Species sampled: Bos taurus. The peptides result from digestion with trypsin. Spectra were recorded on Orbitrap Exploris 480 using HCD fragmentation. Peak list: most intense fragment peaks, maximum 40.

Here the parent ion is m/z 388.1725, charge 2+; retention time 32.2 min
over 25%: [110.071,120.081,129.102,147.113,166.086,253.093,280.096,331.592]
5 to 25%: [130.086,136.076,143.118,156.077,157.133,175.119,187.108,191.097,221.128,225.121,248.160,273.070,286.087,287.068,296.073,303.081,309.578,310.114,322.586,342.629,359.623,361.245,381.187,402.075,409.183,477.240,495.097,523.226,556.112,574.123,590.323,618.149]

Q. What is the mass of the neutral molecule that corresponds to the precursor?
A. Mass (neutral) 774.330 Da, computed as (m/z − 1.00728) × 2.

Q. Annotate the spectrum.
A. 120.081 -> imm. F, 110.071 -> imm. H, 166.086 -> y1, 253.093 -> b2, 310.114 -> b3, 409.183 -> b4, 523.226 -> b5, 381.187 -> a4

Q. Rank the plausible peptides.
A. DHGVNSF
Match confidence: high

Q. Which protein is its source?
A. Dihydropyrimidinase-related protein 2 (DPYSL2, O02675), residues 158 to 164.

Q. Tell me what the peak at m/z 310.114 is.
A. You are looking at b3 at m/z 310.114, which corresponds to the first 3 residues (DHG), charge 1+.

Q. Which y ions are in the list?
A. y1.

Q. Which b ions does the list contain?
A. b2, b3, b4 and b5.